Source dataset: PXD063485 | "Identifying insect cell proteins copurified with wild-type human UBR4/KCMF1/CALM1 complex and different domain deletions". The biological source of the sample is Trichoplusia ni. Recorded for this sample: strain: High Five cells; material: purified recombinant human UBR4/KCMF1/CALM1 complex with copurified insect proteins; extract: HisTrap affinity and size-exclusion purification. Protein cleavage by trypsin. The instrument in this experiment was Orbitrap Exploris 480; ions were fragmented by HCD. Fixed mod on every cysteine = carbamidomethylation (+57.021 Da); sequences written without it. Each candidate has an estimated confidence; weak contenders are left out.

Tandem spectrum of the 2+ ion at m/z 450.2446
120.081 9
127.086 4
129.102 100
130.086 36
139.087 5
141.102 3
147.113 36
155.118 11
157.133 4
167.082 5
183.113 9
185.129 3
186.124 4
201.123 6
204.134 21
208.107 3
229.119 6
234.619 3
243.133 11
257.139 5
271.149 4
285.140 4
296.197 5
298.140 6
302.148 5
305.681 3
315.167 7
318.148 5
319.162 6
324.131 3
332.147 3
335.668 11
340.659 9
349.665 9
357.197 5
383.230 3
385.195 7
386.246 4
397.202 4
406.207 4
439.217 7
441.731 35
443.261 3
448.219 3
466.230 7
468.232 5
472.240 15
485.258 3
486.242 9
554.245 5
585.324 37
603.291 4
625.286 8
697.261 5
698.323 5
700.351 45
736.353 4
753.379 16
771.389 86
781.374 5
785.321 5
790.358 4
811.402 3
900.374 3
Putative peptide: KADID(-h2o)LDK
Confidence: 0.45
Next best: KADIDLD(-h2o)K (0.45)
Positional isomers that this scan does not fully resolve.
Source protein: Small ribosomal subunit protein uS13 (LOC113493481, A0A2H4WW82); Position in protein: 47-54; Protein's organism: Trichoplusia ni
Annotation for the leading candidate: y1-H2O+ at 129.102, y7+ at 771.389, y6+ at 700.351, y5+ at 585.324, y1-NH3+ at 130.086, y1+ at 147.113, parent-NH3++ at 441.731, b7+ at 753.379, y4+ at 472.240, b2-NH3+ at 183.113, int(DID(-h2o)L) at 439.217, b3+ at 315.167, b3-NH3+ at 298.140, int(DI) at 229.119, int(DI-CO) at 201.123, b7-NH3+ at 736.353